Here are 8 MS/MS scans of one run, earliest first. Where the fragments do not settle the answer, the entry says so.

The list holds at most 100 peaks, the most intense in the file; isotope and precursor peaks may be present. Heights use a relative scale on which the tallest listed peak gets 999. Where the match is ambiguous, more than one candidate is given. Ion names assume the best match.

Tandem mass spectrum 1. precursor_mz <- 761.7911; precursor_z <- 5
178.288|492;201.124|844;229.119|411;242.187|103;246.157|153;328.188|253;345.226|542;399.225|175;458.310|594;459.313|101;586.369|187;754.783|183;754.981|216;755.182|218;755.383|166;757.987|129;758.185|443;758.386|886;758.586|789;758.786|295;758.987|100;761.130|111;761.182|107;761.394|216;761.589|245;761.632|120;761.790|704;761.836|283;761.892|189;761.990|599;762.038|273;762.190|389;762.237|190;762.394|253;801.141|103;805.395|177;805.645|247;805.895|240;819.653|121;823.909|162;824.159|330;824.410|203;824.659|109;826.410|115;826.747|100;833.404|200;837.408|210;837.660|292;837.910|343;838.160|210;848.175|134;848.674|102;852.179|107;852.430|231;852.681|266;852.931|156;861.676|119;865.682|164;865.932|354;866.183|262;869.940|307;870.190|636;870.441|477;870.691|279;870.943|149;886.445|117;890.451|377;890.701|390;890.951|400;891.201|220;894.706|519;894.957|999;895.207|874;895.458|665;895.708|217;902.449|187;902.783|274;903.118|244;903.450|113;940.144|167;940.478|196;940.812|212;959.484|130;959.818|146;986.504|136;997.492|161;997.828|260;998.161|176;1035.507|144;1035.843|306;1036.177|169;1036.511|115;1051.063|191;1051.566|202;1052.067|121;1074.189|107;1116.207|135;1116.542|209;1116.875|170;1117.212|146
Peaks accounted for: 246.16 (y2), 345.23 (y3), 458.31 (y4), 586.37 (y5), 986.50 (y9), 1051.06 (y20++), 229.12 (b2), 328.19 (b3), 399.23 (b4), 902.45 (b25+++), 940.14 (b26+++), 997.49 (b28+++), 1035.51 (b29+++), 1116.21 (b31+++), 201.12 (a2), 757.99 (parent-H2O^5), 758.19 (parent-NH3^5), 761.59 (parent^5), 459.31 (y4 isotope), 758.39 (parent-NH3^5 isotope), 758.59 (parent-NH3^5 2nd isotope), 758.79 (parent-NH3^5 3rd isotope), 761.79 (parent^5 isotope), 761.99 (parent^5 2nd isotope), 762.19 (parent^5 3rd isotope), 902.78 (b25+++ isotope), 903.12 (b25+++ 2nd isotope), 903.45 (b25+++ 3rd isotope), 940.48 (b26+++ isotope), 940.81 (b26+++ 2nd isotope), 997.83 (b28+++ isotope), 998.16 (b28+++ 2nd isotope), 1035.84 (b29+++ isotope), 1036.18 (b29+++ 2nd isotope), 1036.51 (b29+++ 3rd isotope), 1051.57 (y20++ isotope), 1052.07 (y20++ 2nd isotope), 1116.54 (b31+++ isotope), 1116.88 (b31+++ 2nd isotope), 1117.21 (b31+++ 3rd isotope)
Peptide call: DIVAIGC[Carbamidomethyl]HGQTVWHEPTGVAPHTLQIGDNNQIVAR isolated at M+1
Reliability: 0.90
Next best: none close
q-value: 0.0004; Protein match: Anhydro-N-acetylmuramic acid kinase (anmK, Q8X644); Position in protein: 90-124

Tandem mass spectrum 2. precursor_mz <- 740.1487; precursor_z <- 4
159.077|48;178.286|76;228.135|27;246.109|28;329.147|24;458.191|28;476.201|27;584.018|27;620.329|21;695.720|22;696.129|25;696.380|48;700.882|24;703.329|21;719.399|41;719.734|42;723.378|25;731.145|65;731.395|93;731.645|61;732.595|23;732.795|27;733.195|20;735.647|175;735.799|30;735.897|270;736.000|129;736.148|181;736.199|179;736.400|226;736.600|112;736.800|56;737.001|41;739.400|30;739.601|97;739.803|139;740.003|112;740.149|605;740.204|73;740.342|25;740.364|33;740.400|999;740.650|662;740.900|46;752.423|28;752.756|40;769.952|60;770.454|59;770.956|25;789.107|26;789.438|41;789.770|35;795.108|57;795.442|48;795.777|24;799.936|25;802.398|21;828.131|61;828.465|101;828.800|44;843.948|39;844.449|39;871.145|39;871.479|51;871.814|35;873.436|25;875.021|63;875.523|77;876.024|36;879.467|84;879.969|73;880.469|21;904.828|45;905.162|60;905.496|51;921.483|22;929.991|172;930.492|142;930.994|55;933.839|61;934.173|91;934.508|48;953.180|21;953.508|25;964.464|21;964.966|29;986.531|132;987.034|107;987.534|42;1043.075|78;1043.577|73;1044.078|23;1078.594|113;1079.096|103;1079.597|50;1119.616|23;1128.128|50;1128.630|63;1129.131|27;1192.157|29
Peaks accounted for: 723.38 (y12++), 843.95 (y14++), 879.47 (y15++), 929.99 (y16++), 620.33 (y16+++), 1043.08 (y18++), 695.72 (y18+++), 1078.59 (y19++), 719.40 (y19+++), 1128.13 (y20++), 752.42 (y20+++), 1192.16 (y21++), 795.11 (y21+++), 828.13 (y22+++), 871.15 (y23+++), 904.83 (y24+++), 933.84 (y25+++), 159.08 (b2), 246.11 (b3), 476.20 (b5), 703.33 (b7), 802.40 (b8), 873.44 (b9), 921.48 (y16-NH3++), 1119.62 (y20-NH3++), 329.15 (b4-H2O), 458.19 (b5-H2O), 735.65 (parent-H2O++++), 735.90 (parent-NH3++++), 740.15 (parent++++), 986.53 (parent+++), 228.14 (int VQ), 719.73 (y19+++ isotope), 736.15 (parent-NH3++++ isotope), 736.40 (parent-NH3++++ 2nd isotope), 752.76 (y20+++ isotope), 795.44 (y21+++ isotope), 795.78 (y21+++ 2nd isotope), 828.47 (y22+++ isotope), 828.80 (y22+++ 2nd isotope), 844.45 (y14++ isotope), 871.48 (y23+++ isotope), 871.81 (y23+++ 2nd isotope), 879.97 (y15++ isotope), 880.47 (y15++ 2nd isotope), 905.16 (y24+++ isotope), 905.50 (y24+++ 2nd isotope), 930.49 (y16++ isotope), 930.99 (y16++ 2nd isotope), 934.17 (y25+++ isotope), 934.51 (y25+++ 2nd isotope), 1043.58 (y18++ isotope), 1044.08 (y18++ 2nd isotope), 1079.10 (y19++ isotope), 1079.60 (y19++ 2nd isotope), 1128.63 (y20++ isotope), 1129.13 (y20++ 2nd isotope)
Peptide call: TGSTEVQVALLTAQINHLQGHFAEHKK
Reliability: 0.99
Next best: none close
Error: +4.7 ppm; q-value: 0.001; Protein match: Small ribosomal subunit protein uS15 (rpsO, Q8X9M2); Position in protein: 22-48; Cleavage: one end was not made by the enzyme

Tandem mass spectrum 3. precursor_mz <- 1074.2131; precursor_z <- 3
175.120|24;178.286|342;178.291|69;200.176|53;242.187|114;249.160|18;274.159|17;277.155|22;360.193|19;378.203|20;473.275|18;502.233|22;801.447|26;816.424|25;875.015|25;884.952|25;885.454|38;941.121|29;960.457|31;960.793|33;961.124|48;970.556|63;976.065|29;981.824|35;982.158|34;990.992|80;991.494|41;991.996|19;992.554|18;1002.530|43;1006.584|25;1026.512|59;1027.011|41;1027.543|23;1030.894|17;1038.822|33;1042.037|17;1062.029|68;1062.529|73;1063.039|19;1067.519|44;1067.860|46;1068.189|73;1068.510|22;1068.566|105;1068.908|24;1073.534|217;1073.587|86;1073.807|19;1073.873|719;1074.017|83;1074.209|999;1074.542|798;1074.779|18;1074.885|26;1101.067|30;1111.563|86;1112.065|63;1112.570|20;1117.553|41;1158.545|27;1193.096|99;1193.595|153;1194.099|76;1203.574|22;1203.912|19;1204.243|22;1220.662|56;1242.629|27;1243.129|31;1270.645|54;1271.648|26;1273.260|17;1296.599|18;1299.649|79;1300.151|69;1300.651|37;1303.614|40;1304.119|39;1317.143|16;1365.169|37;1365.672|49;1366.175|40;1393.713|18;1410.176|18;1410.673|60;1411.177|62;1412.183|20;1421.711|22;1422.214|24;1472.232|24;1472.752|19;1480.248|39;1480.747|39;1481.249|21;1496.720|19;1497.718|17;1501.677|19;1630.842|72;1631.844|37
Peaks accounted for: 175.12 (y1), 801.45 (y7), 1027.54 (y9), 1421.71 (y12), 816.42 (y14++), 884.95 (y15++), 990.99 (y17++), 1026.51 (y18++), 1062.03 (y19++), 1111.56 (y20++), 1193.10 (y21++), 1242.63 (y22++), 1299.65 (y23++), 1365.17 (y24++), 1472.23 (y26++), 981.82 (y26+++), 277.16 (b2), 378.20 (b3), 360.19 (b3-H2O), 473.28 (b4-H2O), 249.16 (a2), 1073.87 (parent+++), 885.45 (y15++ isotope), 982.16 (y26+++ isotope), 991.49 (y17++ isotope), 992.00 (y17++ 2nd isotope), 1027.01 (y18++ isotope), 1062.53 (y19++ isotope), 1063.04 (y19++ 2nd isotope), 1074.21 (parent+++ isotope), 1074.54 (parent+++ 2nd isotope), 1074.89 (parent+++ 3rd isotope), 1112.07 (y20++ isotope), 1112.57 (y20++ 2nd isotope), 1193.60 (y21++ isotope), 1194.10 (y21++ 2nd isotope), 1243.13 (y22++ isotope), 1300.15 (y23++ isotope), 1300.65 (y23++ 2nd isotope), 1365.67 (y24++ isotope), 1366.18 (y24++ 2nd isotope)
Peptide call: LYTLMNVYVAAPDHPIHQEPEPLSEVTR isolated at M+1
Reliability: 0.99
Next best: none close
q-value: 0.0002; Protein match: HTH-type transcriptional regulator YhaJ (yhaJ, P67661); Position in protein: 167-194

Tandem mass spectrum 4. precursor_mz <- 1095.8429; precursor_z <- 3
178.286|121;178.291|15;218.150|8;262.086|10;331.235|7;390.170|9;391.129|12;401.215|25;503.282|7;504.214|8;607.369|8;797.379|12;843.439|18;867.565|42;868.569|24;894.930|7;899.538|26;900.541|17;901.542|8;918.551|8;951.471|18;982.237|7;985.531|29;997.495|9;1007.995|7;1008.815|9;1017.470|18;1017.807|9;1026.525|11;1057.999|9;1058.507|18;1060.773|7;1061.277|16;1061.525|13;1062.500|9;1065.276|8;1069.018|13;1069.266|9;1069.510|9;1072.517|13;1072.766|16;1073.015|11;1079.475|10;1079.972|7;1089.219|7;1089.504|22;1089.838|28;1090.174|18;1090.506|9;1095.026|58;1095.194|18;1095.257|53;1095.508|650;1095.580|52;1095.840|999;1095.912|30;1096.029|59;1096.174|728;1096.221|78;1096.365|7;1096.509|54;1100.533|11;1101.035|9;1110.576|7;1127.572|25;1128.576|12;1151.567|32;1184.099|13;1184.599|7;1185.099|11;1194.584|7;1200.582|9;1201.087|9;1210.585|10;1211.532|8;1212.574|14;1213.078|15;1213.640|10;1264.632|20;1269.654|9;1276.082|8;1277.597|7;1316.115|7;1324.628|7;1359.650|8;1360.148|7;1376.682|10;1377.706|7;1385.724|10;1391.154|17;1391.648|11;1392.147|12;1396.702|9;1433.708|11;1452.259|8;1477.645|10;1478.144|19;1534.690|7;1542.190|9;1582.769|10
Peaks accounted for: 218.15 (y2), 331.24 (y3), 503.28 (y5), 1026.53 (y9), 1127.57 (y10), 1264.63 (y11), 1377.71 (y12), 1100.53 (y20++), 1212.57 (y22++), 1391.15 (y25++), 262.09 (b2), 391.13 (b3), 504.21 (b4), 1079.48 (b19++), 1211.53 (b21++), 1477.65 (b26++), 1324.63 (y24-H2O++), 1089.50 (parent-H2O+++), 1095.51 (parent+++), 1079.97 (b19++ isotope), 1089.84 (parent-H2O+++ isotope), 1090.17 (parent-H2O+++ 2nd isotope), 1090.51 (parent-H2O+++ 3rd isotope), 1095.84 (parent+++ isotope), 1096.17 (parent+++ 2nd isotope), 1096.51 (parent+++ 3rd isotope), 1101.04 (y20++ isotope), 1128.58 (y10 isotope), 1213.08 (y22++ isotope), 1391.65 (y25++ isotope), 1392.15 (y25++ 2nd isotope), 1478.14 (b26++ isotope)
Peptide call: TC[Carbamidomethyl]EIDLESHGEFETTSALHTYFNVGDIAK isolated at M+1
Reliability: 0.99
Next best: none close
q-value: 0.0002; Protein match: Putative glucose-6-phosphate 1-epimerase (yeaD, P39173); Position in protein: 146-174

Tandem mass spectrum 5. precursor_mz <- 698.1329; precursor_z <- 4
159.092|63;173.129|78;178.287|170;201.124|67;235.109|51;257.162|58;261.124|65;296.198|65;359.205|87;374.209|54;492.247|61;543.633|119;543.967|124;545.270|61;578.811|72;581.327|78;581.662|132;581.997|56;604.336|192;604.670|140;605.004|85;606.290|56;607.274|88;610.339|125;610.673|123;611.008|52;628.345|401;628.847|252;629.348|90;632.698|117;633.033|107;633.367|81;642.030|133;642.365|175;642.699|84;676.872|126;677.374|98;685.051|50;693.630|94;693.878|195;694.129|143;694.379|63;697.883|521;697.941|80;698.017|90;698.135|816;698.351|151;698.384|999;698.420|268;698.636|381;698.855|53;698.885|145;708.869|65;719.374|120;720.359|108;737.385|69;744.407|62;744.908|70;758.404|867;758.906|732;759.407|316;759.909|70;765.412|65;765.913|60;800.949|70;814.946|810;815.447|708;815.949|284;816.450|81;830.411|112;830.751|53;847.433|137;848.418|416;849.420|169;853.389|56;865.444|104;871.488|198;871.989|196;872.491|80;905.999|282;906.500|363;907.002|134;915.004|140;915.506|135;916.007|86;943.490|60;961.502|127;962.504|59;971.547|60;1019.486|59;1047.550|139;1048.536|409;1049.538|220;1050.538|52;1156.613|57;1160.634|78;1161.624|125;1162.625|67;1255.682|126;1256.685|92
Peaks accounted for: none
Peptide call: no confident match

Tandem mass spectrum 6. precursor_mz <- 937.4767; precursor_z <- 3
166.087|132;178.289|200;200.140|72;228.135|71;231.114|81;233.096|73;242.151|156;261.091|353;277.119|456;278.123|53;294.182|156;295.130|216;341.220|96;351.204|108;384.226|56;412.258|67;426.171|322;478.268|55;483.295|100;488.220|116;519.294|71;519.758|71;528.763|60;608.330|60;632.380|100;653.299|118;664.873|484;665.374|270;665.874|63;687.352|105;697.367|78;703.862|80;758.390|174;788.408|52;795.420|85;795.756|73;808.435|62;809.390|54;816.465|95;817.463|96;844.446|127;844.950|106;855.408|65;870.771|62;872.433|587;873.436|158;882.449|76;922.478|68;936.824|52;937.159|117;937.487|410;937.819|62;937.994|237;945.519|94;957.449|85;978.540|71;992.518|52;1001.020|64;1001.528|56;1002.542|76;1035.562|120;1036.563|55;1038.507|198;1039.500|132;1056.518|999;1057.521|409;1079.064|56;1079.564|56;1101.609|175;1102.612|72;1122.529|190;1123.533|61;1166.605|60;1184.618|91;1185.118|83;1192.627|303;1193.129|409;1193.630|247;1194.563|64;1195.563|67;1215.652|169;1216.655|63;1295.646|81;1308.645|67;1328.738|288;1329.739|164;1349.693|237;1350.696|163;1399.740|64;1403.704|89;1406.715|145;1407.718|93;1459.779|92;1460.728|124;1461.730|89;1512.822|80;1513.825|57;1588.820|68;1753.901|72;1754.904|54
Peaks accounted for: 808.44 (y7), 1038.51 (y9), 519.76 (y9++), 1406.72 (y13), 703.86 (y13++), 844.45 (y16++), 992.52 (y19++), 242.15 (b2), 1460.73 (y14-NH3), 653.30 (b5-H2O), 809.39 (b7-H2O), 937.49 (parent+++), 844.95 (y16++ isotope), 937.82 (parent+++ isotope), 1407.72 (y13 isotope), 1461.73 (y14-NH3 isotope)
Peptide call: QIYEHGVPQAPLAVT[Dehydrated]GETEKTGTM[Oxidation]VR
Reliability: 0.10
Next best: QIYEHGVPQAPLAVTGET[Dehydrated]EKTGTM[Oxidation]VR [0.10]; QIYEHGVPQAPLAVTGE[Dehydrated]TEKTGTM[Oxidation]VR [0.05]; QIYEHGVPQAPLAVTGETE[Dehydrated]KTGTM[Oxidation]VR [0.05]
The doubt is over which residue is modified.

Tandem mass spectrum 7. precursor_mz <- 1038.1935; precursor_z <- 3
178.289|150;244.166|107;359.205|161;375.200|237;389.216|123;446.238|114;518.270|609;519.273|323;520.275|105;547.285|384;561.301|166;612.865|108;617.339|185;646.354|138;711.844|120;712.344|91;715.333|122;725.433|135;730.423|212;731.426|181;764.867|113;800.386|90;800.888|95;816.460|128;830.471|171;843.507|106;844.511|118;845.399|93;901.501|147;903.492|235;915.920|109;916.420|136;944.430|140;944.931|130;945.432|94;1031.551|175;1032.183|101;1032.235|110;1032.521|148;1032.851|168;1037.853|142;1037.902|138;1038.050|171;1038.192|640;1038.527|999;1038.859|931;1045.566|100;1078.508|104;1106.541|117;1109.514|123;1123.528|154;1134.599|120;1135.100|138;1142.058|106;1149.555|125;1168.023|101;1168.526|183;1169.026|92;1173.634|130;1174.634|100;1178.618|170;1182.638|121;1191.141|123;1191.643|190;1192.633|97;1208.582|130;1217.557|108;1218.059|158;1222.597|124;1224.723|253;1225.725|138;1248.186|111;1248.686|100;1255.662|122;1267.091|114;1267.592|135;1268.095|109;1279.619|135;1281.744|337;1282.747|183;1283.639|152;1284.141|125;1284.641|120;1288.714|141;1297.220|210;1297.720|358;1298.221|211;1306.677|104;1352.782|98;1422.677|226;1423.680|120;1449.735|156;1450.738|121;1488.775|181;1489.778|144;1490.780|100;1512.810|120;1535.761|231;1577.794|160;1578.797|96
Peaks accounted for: 359.21 (y3), 1045.57 (y9), 1173.63 (y10), 1577.79 (y13), 1535.76 (b15), 1149.56 (b21++), 1032.18 (parent-H2O+++), 1038.19 (parent+++), 1032.52 (parent-H2O+++ isotope), 1032.85 (parent-H2O+++ 2nd isotope), 1038.53 (parent+++ isotope), 1038.86 (parent+++ 2nd isotope), 1174.63 (y10 isotope), 1578.80 (y13 isotope)
Peptide call: GIGN[Deamidated]AIGTYFIDLAQKEM[Oxidation]QETLETLPSR
Reliability: 0.25
Next best: GIGNAIGTYFIDLAQKEM[Oxidation]QETLETLPSR isolated at M+1 [0.05]
Deamidation and a 13C precursor both add about 1 Da.

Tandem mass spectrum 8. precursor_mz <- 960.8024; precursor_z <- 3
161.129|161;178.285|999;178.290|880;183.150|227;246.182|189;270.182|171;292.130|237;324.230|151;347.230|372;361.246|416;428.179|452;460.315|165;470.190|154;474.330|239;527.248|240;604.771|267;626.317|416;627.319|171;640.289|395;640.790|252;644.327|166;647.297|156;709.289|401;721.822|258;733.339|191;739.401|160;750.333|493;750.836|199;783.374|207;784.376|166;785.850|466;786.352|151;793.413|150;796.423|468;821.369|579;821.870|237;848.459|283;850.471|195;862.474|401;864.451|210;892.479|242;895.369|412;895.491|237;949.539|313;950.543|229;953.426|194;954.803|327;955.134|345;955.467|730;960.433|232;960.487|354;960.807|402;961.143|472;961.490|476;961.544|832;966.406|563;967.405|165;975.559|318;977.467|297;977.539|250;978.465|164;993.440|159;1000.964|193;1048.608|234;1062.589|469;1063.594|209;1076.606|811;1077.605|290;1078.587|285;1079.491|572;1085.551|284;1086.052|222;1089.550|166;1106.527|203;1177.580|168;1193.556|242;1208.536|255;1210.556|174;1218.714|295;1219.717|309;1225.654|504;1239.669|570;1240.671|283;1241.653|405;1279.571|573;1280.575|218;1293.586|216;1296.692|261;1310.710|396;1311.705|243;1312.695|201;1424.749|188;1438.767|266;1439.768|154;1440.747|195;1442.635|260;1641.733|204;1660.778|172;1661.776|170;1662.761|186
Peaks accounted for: 246.18 (y2), 347.23 (y3), 460.32 (y4), 862.47 (y7), 975.56 (y8), 1076.61 (y9), 1239.67 (y10), 1310.71 (y11), 1438.77 (y13), 709.29 (b6), 895.37 (b7), 966.41 (b8), 1079.49 (b9), 1208.54 (b10), 1279.57 (b11), 1442.64 (b12), 1641.73 (b15), 954.80 (parent-H2O+++), 960.81 (parent+++), 292.13 (int AYG), 955.13 (parent-H2O+++ isotope), 955.47 (parent-H2O+++ 2nd isotope), 961.14 (parent+++ isotope), 967.41 (b8 isotope), 1077.61 (y9 isotope), 1240.67 (y10 isotope), 1280.58 (b11 isotope), 1311.71 (y11 isotope), 1439.77 (y13 isotope)
Peptide call: FGEM[Oxidation]EVWALEAYGAAYTLQE[Methyl]MLTVK
Reliability: 0.65
Next best: FGEM[Oxidation]EVWALEAYGAAYTLQEMLTVK[Methyl] [0.10]
The doubt is over which residue is modified.

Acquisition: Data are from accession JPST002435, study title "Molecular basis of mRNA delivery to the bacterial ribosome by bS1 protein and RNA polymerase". The sample derives from Escherichia coli. Protein digestion was performed with trypsin. The mass spectrometer used was Orbitrap Fusion Lumos, with HCD as the fragmentation method.